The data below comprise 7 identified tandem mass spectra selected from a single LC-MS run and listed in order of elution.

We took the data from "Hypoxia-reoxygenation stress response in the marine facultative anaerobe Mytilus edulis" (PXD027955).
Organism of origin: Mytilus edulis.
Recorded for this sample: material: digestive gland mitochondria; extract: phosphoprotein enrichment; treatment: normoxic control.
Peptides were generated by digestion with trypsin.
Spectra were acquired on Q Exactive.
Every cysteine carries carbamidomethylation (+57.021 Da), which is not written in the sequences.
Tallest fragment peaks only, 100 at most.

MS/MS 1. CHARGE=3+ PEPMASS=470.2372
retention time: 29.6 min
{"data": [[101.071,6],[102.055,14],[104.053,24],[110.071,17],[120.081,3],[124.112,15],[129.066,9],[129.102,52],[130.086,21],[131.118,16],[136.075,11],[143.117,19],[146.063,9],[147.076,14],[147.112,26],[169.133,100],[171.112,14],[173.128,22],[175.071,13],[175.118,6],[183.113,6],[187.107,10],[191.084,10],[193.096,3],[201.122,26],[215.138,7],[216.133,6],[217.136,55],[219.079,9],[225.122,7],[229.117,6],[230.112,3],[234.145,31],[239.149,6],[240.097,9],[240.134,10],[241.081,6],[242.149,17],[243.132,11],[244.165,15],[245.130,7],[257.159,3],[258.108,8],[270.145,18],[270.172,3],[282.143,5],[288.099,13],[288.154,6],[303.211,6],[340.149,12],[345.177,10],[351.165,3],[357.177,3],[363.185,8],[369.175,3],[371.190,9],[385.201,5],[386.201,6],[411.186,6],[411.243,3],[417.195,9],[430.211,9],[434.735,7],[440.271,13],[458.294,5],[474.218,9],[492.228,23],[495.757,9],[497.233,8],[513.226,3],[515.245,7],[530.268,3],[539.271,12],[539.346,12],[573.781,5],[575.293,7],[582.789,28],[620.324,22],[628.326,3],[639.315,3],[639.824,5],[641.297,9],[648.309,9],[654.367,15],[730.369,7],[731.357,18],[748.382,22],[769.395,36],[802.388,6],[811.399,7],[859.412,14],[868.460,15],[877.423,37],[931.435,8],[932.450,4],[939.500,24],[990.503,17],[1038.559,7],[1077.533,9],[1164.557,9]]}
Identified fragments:
- a2, 217.14
- y1-18, 129.10
- y7, 877.42
- y2, 234.15
- y10^2+, 582.79
- y1, 147.11
- immonium M, 104.05
- y4, 492.23
- y5, 620.32
- y6, 748.38
- y1-17, 130.09
- y6-17, 731.36
- int(SSL-18), 270.15
- y8, 990.50
- immonium E, 102.06
- y7-18, 859.41
- y9^2+, 539.27
- y3-18, 345.18
- y11^2+, 648.31
- y7-18^2+, 430.21
- y4-18, 474.22
- y8^2+, 495.76
- int(SSLE), 417.20
- y9, 1077.53
- y3, 363.19
- y6-18, 730.37
- b9-17^2+, 515.25
- b2, 245.13
- int(SSL), 288.15
- immonium Q, 101.07
- y2-18, 216.13
- int(EQK), 386.20
- y10-18^2+, 573.78
- y9-18^2+, 530.27
Match: IMSSLEQKEESK
Estimated probability: 0.99
Lower-ranked matches: -
Elemental formula: C58H101N15O23S; Mass error: -1.3 ppm; Explained intensity: 44%; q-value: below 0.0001; Organism: Mytilus edulis
Probably co-isolated: IQEVAVDDVHRK (3+, m/z 470.26): b2 242.15, y2 303.21, b3 371.19, y3 440.27, y5 654.37, y6 769.40, y7 868.46, y8 939.50, y9 1038.56

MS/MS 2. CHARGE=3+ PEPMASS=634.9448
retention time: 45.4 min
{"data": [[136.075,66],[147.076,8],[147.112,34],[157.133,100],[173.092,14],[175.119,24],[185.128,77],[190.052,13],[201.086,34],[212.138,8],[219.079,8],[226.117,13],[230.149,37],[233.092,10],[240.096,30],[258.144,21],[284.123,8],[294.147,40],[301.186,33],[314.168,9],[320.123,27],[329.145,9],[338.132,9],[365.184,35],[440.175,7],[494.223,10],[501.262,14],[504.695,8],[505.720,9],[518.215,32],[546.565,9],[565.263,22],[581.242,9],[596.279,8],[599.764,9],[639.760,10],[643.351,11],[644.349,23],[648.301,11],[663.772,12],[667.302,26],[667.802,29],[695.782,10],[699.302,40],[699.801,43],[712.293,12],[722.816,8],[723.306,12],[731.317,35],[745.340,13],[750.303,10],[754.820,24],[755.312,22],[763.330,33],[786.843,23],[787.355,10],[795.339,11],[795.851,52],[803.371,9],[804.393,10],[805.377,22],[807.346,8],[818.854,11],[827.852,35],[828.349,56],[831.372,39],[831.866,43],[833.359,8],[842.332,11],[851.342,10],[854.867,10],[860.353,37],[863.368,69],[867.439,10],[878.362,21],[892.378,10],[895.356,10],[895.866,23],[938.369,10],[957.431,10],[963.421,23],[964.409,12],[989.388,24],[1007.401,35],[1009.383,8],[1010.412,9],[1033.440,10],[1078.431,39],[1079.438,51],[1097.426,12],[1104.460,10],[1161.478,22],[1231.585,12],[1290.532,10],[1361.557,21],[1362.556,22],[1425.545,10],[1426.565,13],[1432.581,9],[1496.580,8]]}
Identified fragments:
- a2, 157.13
- b2, 185.13
- y15-64^2+, 863.37
- immonium Y, 136.08
- y12-64^2+ M+1, 699.80
- y12-64^2+, 699.30
- y2, 294.15
- y2-64, 230.15
- y3, 365.18
- y12^2+, 731.32
- y1, 147.11
- y3-64, 301.19
- y7-64, 763.33
- y5, 565.26
- y5-64, 501.26
- y6, 712.29
- y6-64, 648.30
- y13^2+, 795.34
- y11^2+, 695.78
- y14-17^2+, 851.34
- y15^2+, 895.36
- y4, 494.22
- b3, 314.17
- int(AEQ), 329.15
- b10^2+, 596.28
Match: LAEQAERYDDM[Oxidation]AEAM[Oxidation]K
Estimated probability: 0.99
Lower-ranked matches: -
Elemental formula: C77H123N21O31S2; Mass error: -0.5 ppm; Explained intensity: 37%; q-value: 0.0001; Organism: Mytilus edulis

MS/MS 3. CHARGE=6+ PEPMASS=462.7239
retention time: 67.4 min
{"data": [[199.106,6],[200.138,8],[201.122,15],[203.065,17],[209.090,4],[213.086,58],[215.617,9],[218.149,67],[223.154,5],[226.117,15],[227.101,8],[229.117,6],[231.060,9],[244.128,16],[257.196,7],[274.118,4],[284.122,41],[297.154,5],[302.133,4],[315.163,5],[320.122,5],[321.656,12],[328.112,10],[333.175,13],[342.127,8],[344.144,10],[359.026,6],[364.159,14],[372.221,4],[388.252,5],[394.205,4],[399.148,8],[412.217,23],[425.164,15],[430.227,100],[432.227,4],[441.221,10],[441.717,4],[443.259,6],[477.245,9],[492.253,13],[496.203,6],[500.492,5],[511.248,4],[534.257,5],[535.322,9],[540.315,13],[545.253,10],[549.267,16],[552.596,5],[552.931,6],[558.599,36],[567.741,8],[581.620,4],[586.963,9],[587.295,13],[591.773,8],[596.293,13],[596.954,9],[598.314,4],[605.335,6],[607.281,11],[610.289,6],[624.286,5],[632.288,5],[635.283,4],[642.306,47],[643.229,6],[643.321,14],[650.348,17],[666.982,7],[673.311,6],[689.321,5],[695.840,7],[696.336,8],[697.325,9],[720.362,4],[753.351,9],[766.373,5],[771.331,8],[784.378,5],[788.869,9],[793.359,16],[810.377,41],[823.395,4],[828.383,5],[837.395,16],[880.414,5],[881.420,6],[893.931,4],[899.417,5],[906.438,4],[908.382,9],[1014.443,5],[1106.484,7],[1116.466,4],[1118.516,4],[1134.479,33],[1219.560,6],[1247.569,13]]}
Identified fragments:
- y4, 430.23
- y2, 218.15
- y6, 642.31
- int(DPA), 284.12
- y4-18, 412.22
- int(PDPD), 425.16
- a2, 201.12
- int(PEH), 364.16
- int(PADKK), 540.32
- int(KPEH), 492.25
- y3, 333.18
- y6^2+, 321.66
- y5, 545.25
- int(DDP), 328.11
- b3, 344.14
- int(PEHI), 477.25
- y4^2+, 215.62
- y2-18, 200.14
- int(PED), 342.13
- int(DDPA), 399.15
- int(PEDWDK), 771.33
- int(PEDWD), 643.23
- b2, 229.12
- int(ADKK), 443.26
- int(PDPDA), 496.20
- y3-18, 315.16
- int(PEHIPD), 689.32
- int(DKK), 372.22
- y9^2+, 511.25
Match: IDDPADKKPEDWDKPEHIPDPDAK
Estimated probability: 0.90
Lower-ranked matches: -
Elemental formula: C122H183N31O43; Mass error: -3.2 ppm; Explained intensity: 43%; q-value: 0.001

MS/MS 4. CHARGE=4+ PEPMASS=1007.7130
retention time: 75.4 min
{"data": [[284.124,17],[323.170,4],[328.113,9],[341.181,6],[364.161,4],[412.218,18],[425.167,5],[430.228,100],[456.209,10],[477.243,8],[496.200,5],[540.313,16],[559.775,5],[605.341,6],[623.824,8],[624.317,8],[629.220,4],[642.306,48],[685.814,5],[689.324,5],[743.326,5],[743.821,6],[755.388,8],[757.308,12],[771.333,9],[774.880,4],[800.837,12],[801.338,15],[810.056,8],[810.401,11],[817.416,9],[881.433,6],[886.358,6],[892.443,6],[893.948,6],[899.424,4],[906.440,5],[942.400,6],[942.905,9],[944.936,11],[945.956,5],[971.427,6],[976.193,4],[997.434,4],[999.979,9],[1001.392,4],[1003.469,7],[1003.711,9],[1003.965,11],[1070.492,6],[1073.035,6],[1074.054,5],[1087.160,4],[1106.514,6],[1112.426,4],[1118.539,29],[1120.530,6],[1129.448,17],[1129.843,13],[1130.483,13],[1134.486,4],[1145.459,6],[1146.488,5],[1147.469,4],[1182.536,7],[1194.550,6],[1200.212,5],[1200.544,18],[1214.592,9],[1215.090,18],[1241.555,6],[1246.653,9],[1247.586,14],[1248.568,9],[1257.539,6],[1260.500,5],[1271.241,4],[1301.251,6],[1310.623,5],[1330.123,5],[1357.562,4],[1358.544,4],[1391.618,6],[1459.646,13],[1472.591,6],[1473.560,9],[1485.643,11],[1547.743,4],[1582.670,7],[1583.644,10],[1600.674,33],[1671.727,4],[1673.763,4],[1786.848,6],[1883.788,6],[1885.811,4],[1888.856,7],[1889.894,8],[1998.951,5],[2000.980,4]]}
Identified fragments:
- y4, 430.23
- y6, 642.31
- b13, 1600.67
- y10, 1118.54
- b30^3+ M+1, 1200.54
- y4-18, 412.22
- y21^2+ M+1, 1215.09
- b9, 1129.45
- int(DPA), 284.12
- int(PADKK), 540.31
- b13^2+ M+1, 801.34
- b6, 757.31
- b13^2+, 800.84
- parent-17^4+ M+2, 1003.97
- y16^2+, 944.94
- b12, 1485.64
- b13-17, 1583.64
- b4, 456.21
- y17-18^2+, 999.98
- y21^2+, 1214.59
- b16^2+ M+1, 942.91
- parent-17^4+ M+1, 1003.71
- int(PDD), 328.11
- y11, 1246.65
- int(PEDWDK), 771.33
- y7, 755.39
- y21^3+, 810.06
- int(PEHI), 477.24
- y11^2+, 623.82
- parent-17^4+, 1003.47
- y16, 1888.86
- b13-18, 1582.67
- b3, 341.18
- b18^2+, 1070.49
- b10, 1257.54
- y8, 892.44
- y18^2+, 1073.04
- b16^2+, 942.40
- b7, 886.36
- b16, 1883.79
- b23^2+, 1391.62
- int(PEHIPD), 689.32
- int(PDPD), 425.17
- y10^2+, 559.78
- y17-18, 1998.95
- int(PDPDA), 496.20
- b11^2+, 685.81
- b30^3+, 1200.21
- b12^2+, 743.33
- y13, 1547.74
- b3-18, 323.17
- b17-18^2+, 997.43
- int(PDDWD), 629.22
- b9-17, 1112.43
- int(PEH), 364.16
Match: KPDDWDENEKIDDPADKKPEDWDKPEHIPDPDAK
Estimated probability: 0.99
Lower-ranked matches: -
Elemental formula: C176H259N45O64; Mass error: -4.1 ppm; Explained intensity: 69%; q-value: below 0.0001

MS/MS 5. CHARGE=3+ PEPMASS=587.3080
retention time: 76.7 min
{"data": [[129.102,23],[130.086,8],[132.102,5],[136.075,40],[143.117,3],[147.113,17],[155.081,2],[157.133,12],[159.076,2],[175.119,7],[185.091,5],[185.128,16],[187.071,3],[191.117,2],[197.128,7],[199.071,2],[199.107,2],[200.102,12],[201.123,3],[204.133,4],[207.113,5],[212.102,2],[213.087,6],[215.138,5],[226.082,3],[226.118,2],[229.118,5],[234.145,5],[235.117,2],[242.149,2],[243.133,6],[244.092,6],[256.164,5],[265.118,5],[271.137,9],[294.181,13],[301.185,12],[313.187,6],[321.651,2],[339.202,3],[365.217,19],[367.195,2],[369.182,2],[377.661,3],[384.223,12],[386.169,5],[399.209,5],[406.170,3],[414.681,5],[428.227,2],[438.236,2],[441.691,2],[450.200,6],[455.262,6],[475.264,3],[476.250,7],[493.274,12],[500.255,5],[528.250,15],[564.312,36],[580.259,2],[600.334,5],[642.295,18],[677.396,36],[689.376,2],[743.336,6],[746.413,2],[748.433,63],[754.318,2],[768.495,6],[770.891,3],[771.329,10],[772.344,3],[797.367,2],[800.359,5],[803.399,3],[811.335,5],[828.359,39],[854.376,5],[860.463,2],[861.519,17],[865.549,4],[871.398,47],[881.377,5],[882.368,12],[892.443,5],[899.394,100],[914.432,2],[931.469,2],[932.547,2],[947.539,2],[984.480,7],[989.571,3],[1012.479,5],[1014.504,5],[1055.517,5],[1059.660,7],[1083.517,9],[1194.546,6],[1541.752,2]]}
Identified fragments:
- b8, 899.39
- y7, 748.43
- a8, 871.40
- b7, 828.36
- y6, 677.40
- y5, 564.31
- y1-18, 129.10
- y3, 365.22
- b5, 642.30
- y8, 861.52
- y1, 147.11
- int(AI), 185.13
- b4, 528.25
- y2, 294.18
- int(AI-28), 157.13
- b8-17, 882.37
- y4, 493.27
- int(ALAQ), 384.22
- int(AQ), 200.10
- b6, 771.33
- int(AQA), 271.14
- b10, 1083.52
- y1-17, 130.09
- a9, 984.48
- y4-17, 476.25
- int(EN), 244.09
- int(LAQ), 313.19
- a6, 743.34
- b8^2+, 450.20
- b9, 1012.48
- a4, 500.26
- b6^2+, 386.17
- b7-17, 811.34
- a7, 800.36
- b3, 399.21
- b8-18, 881.38
- int(AIA), 256.16
- a10, 1055.52
- b7^2+, 414.68
- y10, 989.57
- y6^2+, 339.20
- int(EN-18), 226.08
- int(EG), 187.07
- y4-18, 475.26
- b6-17^2+, 377.66
- b7-17^2+, 406.17
- int(GAI), 242.15
- b5^2+, 321.65
- y9, 932.55
- b6-17, 754.32
- b8-17^2+, 441.69
- int(EG-28), 159.08
Match: NRQENEGAIALAQAFK
Estimated probability: 0.99
Lower-ranked matches: -
Elemental formula: C75H122N24O25; Mass error: +0.5 ppm; Explained intensity: 76%; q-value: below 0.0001; Organism: Mytilus edulis

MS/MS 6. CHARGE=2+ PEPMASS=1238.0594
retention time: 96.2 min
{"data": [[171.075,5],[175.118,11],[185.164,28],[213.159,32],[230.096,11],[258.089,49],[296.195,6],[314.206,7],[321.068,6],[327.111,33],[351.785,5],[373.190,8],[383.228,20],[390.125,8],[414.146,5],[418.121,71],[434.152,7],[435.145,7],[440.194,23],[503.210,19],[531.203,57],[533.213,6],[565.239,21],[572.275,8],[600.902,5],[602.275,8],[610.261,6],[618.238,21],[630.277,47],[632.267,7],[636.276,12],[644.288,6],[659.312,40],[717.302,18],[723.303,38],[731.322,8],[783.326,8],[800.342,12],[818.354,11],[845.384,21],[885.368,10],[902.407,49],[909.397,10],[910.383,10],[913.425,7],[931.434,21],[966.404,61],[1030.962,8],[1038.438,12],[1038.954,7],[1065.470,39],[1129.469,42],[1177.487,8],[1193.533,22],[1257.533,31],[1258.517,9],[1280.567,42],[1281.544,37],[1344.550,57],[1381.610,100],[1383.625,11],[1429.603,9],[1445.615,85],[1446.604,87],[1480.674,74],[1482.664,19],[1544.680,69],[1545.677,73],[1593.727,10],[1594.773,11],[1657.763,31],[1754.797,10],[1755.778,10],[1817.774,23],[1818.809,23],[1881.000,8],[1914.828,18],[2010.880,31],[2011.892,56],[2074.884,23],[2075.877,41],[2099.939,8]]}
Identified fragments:
- y12-64, 1381.61
- y12, 1445.62
- y13-64, 1480.67
- y13 M+1, 1545.68
- int(PCC), 418.12
- y13, 1544.68
- y8, 966.40
- y11, 1344.55
- int(PCCI), 531.20
- y17-64 M+1, 2011.89
- y8-64, 902.41
- int(PCCIV), 630.28
- y11-64, 1280.57
- y9, 1129.47
- y17 M+1, 2075.88
- y6-64, 659.31
- y9-64, 1065.47
- y6, 723.30
- b2, 213.16
- y17-64, 2010.88
- y10, 1257.53
- y14, 1657.76
- a2, 185.16
- y15, 1817.77
- y17, 2074.88
- y10-64, 1193.53
- b8, 931.43
- y7-64, 845.38
- y4, 565.24
- b4-18, 383.23
- b7-18, 800.34
- y5, 636.28
- y1, 175.12
- b7, 818.35
- y7, 909.40
- y5-64, 572.28
- int(PCCIVT), 731.32
- int(CIV), 373.19
- b3, 314.21
- int(CCI), 434.15
- b8-18, 913.43
- b3-18, 296.20
Match: LVTSPCCIVTSQYGWSANM[Oxidation]ER
Estimated probability: 0.99
Lower-ranked matches: -
Elemental formula: C104H163N29O35S3; Mass error: +0.6 ppm; Explained intensity: 71%; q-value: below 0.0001; Organism: Mytilus edulis

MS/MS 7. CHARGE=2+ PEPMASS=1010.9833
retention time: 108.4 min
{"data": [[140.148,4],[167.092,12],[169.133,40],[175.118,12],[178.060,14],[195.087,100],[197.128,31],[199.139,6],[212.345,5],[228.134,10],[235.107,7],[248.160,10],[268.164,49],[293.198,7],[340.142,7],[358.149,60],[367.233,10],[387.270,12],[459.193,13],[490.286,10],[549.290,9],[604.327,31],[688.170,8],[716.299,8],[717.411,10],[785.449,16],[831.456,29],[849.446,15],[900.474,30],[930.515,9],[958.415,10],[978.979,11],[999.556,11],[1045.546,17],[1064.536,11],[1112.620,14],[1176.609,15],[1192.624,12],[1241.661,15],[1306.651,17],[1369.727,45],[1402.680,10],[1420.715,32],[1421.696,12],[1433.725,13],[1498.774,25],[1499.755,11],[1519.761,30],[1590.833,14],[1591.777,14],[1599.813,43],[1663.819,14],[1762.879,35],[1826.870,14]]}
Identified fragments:
- b2, 195.09
- b3, 358.15
- y13-64, 1369.73
- y15-64, 1599.81
- y16-64, 1762.88
- y8-64, 900.47
- y14-64, 1498.77
- y9-18, 1045.55
- y7-64, 785.45
- y11-64, 1241.66
- y7, 849.45
- y10, 1176.61
- y15, 1663.82
- y16, 1826.87
- y10-64, 1112.62
- b4, 459.19
- y13, 1433.73
- y1, 175.12
- a2, 167.09
- y3, 387.27
- parent-64^2+, 978.98
- b9, 958.42
- b7, 716.30
- b3-18, 340.14
Match: GHYTEGAELVDTVM[Oxidation]DVIR
Estimated probability: 0.99
Lower-ranked matches: -
Elemental formula: C86H137N23O31S; Mass error: -2.5 ppm; Explained intensity: 54%; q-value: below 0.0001; Organism: Mytilus edulis
Probably co-isolated: YAPVAVNNFDVNINLETK (2+, m/z 1011.02): b2 235.11, y2 248.16, y4 490.29, y5 604.33, y6 717.41, y7 831.46, y8 930.52, y11 1306.65, y13 1519.76